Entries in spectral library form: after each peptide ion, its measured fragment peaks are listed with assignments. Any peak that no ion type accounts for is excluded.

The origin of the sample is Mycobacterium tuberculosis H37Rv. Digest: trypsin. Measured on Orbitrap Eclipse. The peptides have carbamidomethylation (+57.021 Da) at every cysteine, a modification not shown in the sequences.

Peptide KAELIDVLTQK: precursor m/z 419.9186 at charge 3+
* Mz 129.102 Int 41.65 y1-H2O
* Mz 147.113 Int 24.85 y1
* Mz 257.161 Int 21.95 y2-H2O
* Mz 258.145 Int 45.48 y2-NH3
* Mz 275.173 Int 25.46 y2
* Mz 329.183 Int 20.94 b3
* Mz 376.220 Int 68.60 y3
* Mz 442.269 Int 100.00 b4
* Mz 471.297 Int 35.30 y4-H2O
* Mz 489.305 Int 57.81 y4
* Mz 527.356 Int 15.44 a5
* Mz 555.352 Int 20.94 b5
* Mz 588.374 Int 17.71 y5
* Mz 670.383 Int 91.36 b6
* Mz 703.397 Int 35.03 y6
Posterior probability: 0.99